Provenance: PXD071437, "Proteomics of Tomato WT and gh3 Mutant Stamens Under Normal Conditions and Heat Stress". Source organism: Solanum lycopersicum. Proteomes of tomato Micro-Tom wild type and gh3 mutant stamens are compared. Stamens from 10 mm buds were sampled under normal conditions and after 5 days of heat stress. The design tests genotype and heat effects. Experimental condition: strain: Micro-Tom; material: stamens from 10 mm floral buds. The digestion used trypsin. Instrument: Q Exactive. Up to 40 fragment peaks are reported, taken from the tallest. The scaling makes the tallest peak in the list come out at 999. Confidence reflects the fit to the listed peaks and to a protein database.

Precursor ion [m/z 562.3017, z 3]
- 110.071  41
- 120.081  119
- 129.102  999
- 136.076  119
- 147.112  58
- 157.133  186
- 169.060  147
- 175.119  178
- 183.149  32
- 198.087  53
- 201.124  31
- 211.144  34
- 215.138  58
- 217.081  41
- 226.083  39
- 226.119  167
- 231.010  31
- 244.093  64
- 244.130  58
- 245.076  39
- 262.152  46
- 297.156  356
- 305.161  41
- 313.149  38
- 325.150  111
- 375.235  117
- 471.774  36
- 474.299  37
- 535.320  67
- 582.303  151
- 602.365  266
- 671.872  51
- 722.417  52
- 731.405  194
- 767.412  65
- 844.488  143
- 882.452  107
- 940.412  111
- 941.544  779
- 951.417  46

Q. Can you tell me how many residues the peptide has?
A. 17 residues long.

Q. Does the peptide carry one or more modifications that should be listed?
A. No reportable modification.

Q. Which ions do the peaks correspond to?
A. 169.060 [b2-H2O+], 175.119 [y1+], 183.149 [internal PL-CO], 201.124 [internal LS], 211.144 [internal PL], 226.083 [b3-H2O+], 244.093 [b3+], 244.130 [internal DK], 262.152 [y2+], 325.150 [b4-H2O+], 375.235 [y3+], 474.299 [y4+], 535.320 [y10++], 602.365 [y6+], 671.872 [y13++], 731.405 [y7+], 844.488 [y8+], 941.544 [y9+]

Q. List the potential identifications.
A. {"EGGVASDKPLEGAVLSR": "very strong"}

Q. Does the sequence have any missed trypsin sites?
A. No site was missed.